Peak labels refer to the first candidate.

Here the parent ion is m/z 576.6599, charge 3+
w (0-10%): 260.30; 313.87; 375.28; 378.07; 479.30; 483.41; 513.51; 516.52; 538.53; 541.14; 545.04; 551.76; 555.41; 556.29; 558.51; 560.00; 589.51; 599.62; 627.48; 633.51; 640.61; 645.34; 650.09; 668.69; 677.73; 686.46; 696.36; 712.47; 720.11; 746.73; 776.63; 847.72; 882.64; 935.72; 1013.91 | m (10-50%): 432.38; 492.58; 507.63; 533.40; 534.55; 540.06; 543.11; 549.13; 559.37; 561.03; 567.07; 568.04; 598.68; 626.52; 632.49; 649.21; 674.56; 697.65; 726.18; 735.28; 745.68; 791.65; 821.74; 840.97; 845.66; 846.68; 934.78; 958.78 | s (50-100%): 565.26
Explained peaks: y2 260.30; b6 2+ 313.87; y3 375.28; b8 2+ 378.07; y4 432.38; b10-H2O 2+ 483.41; b10 2+ 492.58; b5 513.51; y5 533.40; b11-H2O 2+ 540.06; y11-H2O 2+ 543.11; b11 2+ 549.13; b12-H2O 2+ 589.51; b12 2+ 598.68; b6 626.52; b6 13C 627.48; y6 632.49; y6 13C 633.51; b13 2+ 649.21; b14-H2O 2+ 668.69; b14 2+ 677.73; b7 697.65; b15-H2O 2+ 726.18; b15 2+ 735.28; y7 745.68; y7 13C 746.73; b16 2+ 791.65; b9 882.64
Candidate: RGEAVLAGQTLVTGDLK (prob. 99%)
Chemical formula: C74H130N22O25; Calculated monoisotopic mass: 1726.9577 Da; Precursor error: +0.1 ppm; Bond coverage: 12 of 16; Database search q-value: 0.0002; Neutral mass: 1726.958 Da

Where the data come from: organism=Selaginella moellendorffii. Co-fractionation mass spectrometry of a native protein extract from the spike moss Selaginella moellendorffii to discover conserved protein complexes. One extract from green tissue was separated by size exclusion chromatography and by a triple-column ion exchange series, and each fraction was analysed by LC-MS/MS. Experimental condition: run type: fraction series; material: green tissue; extract: native protein extract, size exclusion chromatography; fraction: SEC fraction 12. Digestion: trypsin. These spectra were measured on Orbitrap Fusion Lumos. Fragments were measured at unit resolution, so match them within 0.5 m/z.